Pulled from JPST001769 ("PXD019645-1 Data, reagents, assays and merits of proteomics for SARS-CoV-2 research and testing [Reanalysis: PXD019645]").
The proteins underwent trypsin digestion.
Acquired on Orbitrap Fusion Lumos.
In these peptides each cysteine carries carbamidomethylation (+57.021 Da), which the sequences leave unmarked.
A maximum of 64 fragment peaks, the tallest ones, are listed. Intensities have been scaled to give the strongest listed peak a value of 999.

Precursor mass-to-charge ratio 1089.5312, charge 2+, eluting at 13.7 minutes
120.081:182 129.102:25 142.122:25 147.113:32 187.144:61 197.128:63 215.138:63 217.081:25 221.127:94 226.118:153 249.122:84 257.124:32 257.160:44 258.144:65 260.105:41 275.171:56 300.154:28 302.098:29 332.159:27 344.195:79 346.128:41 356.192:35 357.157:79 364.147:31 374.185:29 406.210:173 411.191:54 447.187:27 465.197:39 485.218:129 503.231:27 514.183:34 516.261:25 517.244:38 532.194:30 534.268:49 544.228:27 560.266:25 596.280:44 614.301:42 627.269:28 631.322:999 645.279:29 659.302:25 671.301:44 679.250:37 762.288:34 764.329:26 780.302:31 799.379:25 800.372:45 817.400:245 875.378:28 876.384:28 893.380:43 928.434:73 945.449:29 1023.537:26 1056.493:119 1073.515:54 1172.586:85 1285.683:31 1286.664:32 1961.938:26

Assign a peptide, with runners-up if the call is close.
ITFTDEGELVQQWPQMQK
Estimated confidence: 0.99

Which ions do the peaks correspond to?
147.11 y1 +K | 275.17 y2 +Q | 406.21 y3 +M | 534.27 y4 +Q | 631.32 y5 +P | 817.40 y6 +W | 945.45 y7 +Q | 1073.52 y8 +Q | 1172.59 y9 +V | 215.14 b2 +IT | 893.38 b8 | 129.10 y1-H2O | 257.16 y2-H2O | 258.14 y2-NH3 | 516.26 y4-H2O | 517.24 y4-NH3 | 614.30 y5-NH3 | 800.37 y6-NH3 | 928.43 y7-NH3 | 1056.49 y8-NH3 | 197.13 b2-H2O | 344.20 b3-H2O | 560.27 b5-H2O | 875.38 b8-H2O | 187.14 a2 | 217.08 internal-TD | 221.13 internal-TF-CO | 226.12 internal-PQ | 249.12 internal-TF | 257.12 internal-QQ | 260.11 internal-QM | 300.15 internal-GEL | 302.10 internal-DEG | 356.19 internal-VQQ | 357.16 internal-PQM | 364.15 internal-FTD | 465.20 internal-TFTD | 485.22 internal-PQMQ | 120.08 imm(F) | 876.38 b8-H2O iso1